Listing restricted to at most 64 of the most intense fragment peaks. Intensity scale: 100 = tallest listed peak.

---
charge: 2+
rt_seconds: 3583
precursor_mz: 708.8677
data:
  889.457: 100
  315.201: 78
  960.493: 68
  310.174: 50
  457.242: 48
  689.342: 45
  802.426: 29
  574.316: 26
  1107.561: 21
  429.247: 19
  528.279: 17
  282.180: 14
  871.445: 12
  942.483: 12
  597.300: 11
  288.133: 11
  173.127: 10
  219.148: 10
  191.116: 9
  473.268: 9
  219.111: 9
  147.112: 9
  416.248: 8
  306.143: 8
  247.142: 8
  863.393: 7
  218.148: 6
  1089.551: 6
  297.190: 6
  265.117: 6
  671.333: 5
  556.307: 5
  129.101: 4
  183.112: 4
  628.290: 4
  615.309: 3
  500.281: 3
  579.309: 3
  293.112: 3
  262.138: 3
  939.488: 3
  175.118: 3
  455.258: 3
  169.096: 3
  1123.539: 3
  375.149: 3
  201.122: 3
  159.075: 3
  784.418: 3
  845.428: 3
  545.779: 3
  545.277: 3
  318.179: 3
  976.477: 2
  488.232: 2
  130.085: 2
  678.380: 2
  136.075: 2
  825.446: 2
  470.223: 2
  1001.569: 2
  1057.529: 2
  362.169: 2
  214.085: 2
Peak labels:
y1 147.112
y2 218.148
y3 315.201
y4 416.248
y5 473.268
y6 574.316
y7 689.342
y8 802.426
y9 889.457
y10 960.493
y11 1107.561
b3 310.174
b4 457.242
b5 528.279
b6 615.309
y1-H2O 129.101
y1-NH3 130.085
y2-NH3 201.122
y3-H2O 297.190
y5-H2O 455.258
y6-H2O 556.307
y7-H2O 671.333
y8-H2O 784.418
y9-H2O 871.445
y10-H2O 942.483
y11-H2O 1089.551
y11-H2O^2 545.277
b6-H2O 597.300
a2 183.112
a3 282.180
a4 429.247
a5 500.281
int AS 159.075
int PA 169.096
int FA-CO 191.116
int FA 219.111
int VF-CO 219.148
int VF 247.142
int FAS-H2O 288.133
int FAS 306.143
int VFA 318.179
int DTGT 375.149
y11-H2O^2+i 545.779
Possible identities:
* (pyro)-EVVFASIDTGTPAK	75%
Measured neutral mass: 1415.721 Da

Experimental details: Peptides were produced with trypsin as the protease. MS instrument: Orbitrap Fusion Lumos | fragmentation: HCD.